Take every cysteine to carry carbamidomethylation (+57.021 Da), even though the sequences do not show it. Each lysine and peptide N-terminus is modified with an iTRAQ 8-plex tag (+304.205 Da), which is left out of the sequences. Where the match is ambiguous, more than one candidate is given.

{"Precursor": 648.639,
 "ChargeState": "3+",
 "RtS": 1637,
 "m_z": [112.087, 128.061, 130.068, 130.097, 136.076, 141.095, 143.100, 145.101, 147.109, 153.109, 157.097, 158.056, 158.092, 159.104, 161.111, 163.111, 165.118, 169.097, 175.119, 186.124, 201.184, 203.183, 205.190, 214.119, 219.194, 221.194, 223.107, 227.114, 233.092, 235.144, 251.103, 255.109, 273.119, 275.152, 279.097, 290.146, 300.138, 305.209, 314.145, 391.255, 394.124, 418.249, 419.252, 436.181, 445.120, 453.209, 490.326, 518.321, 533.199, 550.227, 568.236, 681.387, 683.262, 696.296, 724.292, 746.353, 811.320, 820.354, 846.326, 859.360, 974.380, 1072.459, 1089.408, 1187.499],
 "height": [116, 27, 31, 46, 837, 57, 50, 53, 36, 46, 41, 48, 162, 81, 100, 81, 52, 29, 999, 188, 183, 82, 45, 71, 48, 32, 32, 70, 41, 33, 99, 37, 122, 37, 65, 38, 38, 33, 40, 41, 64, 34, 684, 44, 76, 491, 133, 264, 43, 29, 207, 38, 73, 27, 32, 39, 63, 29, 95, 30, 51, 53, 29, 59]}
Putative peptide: NVYSSSRYDDYDR (confidence 99%)
Modifications: only the fixed ones; Monoisotopic mass: 1942.8964 Da; Backbone bonds with an ion: 9 of 12; Stretches of unproven order: S4-R7
Ions assigned: {"y1": 175.12, "imm(Y)": 136.08, "b1": 419.25, "y3": 453.21, "b2": 518.32, "y4": 568.24, "y1-17": 158.09, "a2": 490.33, "y2-17": 273.12, "imm(R-17)": 112.09, "YS internal": 251.10, "y6": 846.33, "y5": 683.26, "YD internal": 279.10, "YDD internal": 394.12, "y3-17": 436.18, "YS-18 internal": 233.09, "b10^2": 746.35, "y2": 290.15, "b3": 681.39, "cleaved tag": 305.21, "YS-28 internal": 223.11, "y4-18": 550.23}

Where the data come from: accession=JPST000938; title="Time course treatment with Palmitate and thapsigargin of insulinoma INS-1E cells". Sample organism: Rattus rattus. Recorded for this sample: material: INS-1E insulinoma cells; strain: INS-1E. Protein digestion was performed with trypsin. The peptide ions were fragmented by HCD; the mass spectrometer was LTQ Orbitrap Velos.